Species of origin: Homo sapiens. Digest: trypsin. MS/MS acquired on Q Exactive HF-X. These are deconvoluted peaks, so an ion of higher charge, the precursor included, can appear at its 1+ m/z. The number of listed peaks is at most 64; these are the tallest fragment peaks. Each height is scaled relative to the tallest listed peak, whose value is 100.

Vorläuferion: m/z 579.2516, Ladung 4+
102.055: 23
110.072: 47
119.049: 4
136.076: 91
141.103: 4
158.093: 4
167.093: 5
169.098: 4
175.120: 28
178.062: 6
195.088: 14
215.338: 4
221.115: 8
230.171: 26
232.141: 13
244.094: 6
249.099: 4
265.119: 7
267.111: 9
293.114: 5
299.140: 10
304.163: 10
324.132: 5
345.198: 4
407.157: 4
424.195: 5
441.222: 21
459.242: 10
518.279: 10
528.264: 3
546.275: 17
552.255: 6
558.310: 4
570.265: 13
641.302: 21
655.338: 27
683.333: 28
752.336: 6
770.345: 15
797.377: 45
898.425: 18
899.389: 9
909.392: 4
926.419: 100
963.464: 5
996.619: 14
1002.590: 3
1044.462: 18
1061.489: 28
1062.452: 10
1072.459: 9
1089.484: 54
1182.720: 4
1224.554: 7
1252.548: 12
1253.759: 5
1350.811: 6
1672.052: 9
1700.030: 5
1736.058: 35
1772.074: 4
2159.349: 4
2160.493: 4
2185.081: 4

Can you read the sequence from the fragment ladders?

The precursor, m/z 579.2516 with charge state 4+, has neutral mass 2312.977 Da.

y series, C-terminal residue first, counted from water plus a proton (19.018):
y1 175.120: +156.102 = R
y2 304.163: +129.043 = E
y3 441.222: +137.059 = H
y4 570.265: +129.043 = E
y5 641.302: +71.037 = A
y6 770.345: +129.043 = E
y7 899.389: +129.044 = E
y8 1062.452: +163.063 = Y
MH+ minus the last y ion: 1251.53 = a gap that this step does not resolve

b ladder, starting at 1.007 for a proton, read from the N-terminus:
b1 345.198: +344.191 = D with the terminal +229.16
b2 459.242: +114.044 = N
b3 546.275: +87.033 = S
b4 683.333: +137.058 = H
b5 797.377: +114.044 = N
b6 926.419: +129.042 = E
b7 1089.484: +163.065 = Y
b8 1252.548: +163.064 = Y

(+229.16)-DNSHNEYYYEEAEHER is the matched peptide, and its calculated mass is 2312.977 Da.

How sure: near certain
Fragment annotation: 175.120 y1; 304.163 y2; 441.222 y3; 221.115 y3++; 570.265 y4; 641.302 y5; 770.345 y6; 899.389 y7; 1062.452 y8; 345.198 b1; 459.242 b2; 546.275 b3; 683.333 b4; 797.377 b5; 926.419 b6; 1089.484 b7; 1252.548 b8; 158.093 y1-NH3; 424.195 y3-NH3; 552.255 y4-H2O; 752.336 y6-H2O; 528.264 b3-H2O; 909.392 b6-NH3; 1072.459 b7-NH3; 518.279 a3; 655.338 a4; 898.425 a6; 1061.489 a7; 1224.554 a8; 244.094 internal-NE; 249.099 internal-EH-H2O; 265.119 internal-EY-CO; 267.111 internal-EH; 293.114 internal-EY; 407.157 internal-NEY; 102.055 immonium E; 110.072 immonium H; 136.076 immonium Y; 230.171 intact tag